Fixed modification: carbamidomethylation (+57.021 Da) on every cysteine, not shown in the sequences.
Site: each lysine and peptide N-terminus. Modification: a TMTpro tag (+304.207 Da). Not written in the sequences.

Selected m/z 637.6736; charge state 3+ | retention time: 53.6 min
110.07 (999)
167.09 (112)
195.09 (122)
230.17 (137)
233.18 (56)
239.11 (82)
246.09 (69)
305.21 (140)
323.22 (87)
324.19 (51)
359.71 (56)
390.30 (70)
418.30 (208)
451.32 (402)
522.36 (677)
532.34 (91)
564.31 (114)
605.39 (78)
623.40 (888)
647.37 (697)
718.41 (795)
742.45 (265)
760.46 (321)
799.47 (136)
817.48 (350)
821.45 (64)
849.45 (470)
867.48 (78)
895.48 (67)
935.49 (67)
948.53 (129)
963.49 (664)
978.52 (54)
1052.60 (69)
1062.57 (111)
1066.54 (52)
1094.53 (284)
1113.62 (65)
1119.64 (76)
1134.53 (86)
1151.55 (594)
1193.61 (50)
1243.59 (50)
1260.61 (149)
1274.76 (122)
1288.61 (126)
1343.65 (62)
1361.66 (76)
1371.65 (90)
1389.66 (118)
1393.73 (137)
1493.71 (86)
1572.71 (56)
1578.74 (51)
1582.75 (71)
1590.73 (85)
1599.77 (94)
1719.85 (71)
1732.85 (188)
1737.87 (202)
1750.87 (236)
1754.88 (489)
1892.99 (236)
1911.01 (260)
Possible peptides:
- INDAMNMGHTAK [near certain, 99%]
Modifications: only the fixed ones | Formula: C68[13C]14H137N19[15N]4O24S2 | Calculated mass: 1909.9999 Da | Error: -0.5 ppm | Matched intensity: 77% | Bond coverage: 11 of 11 | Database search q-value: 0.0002 | Measured neutral mass: 1909.999 Da
Ion assignments: [(110.07, "imm H"), (167.09, "int GH-CO"), (195.09, "int GH"), (239.11, "int HT"), (246.09, "int MN"), (305.21, "intact tag"), (390.30, "a_1"), (418.30, "b_1"), (451.32, "y_1"), (522.36, "y_2"), (532.34, "b_2"), (605.39, "y_3-H2O"), (623.40, "y_3"), (647.37, "b_3"), (718.41, "b_4"), (742.45, "y_4-H2O"), (760.46, "y_4"), (799.47, "y_5-H2O"), (817.48, "y_5"), (821.45, "a_5"), (849.45, "b_5"), (935.49, "a_6"), (948.53, "y_6"), (963.49, "b_6"), (1062.57, "y_7"), (1066.54, "a_7"), (1094.53, "b_7"), (1134.53, "b_8-NH3"), (1151.55, "b_8"), (1193.61, "y_8"), (1260.61, "a_9"), (1288.61, "b_9"), (1361.66, "y_10-H2O"), (1371.65, "b_10-H2O"), (1389.66, "b_10"), (1493.71, "y_11"), (1911.01, "prec")]

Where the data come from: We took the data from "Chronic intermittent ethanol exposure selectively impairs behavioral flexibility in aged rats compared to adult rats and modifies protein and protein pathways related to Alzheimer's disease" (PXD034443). The sample was sourced from Rattus norvegicus. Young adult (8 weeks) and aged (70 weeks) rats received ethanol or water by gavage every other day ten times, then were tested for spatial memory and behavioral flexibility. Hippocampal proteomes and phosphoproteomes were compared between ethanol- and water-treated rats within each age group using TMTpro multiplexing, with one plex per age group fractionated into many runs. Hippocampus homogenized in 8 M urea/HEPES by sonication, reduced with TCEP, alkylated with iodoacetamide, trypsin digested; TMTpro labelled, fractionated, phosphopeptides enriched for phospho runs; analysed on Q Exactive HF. The sample: material: hippocampus; time: young adult (8 weeks old at start); tmt mix: ethanol gavage and water gavage rats; fraction: 6. Proteins were subjected to digestion with trypsin. Tandem mass spectra were obtained on Q Exactive HF.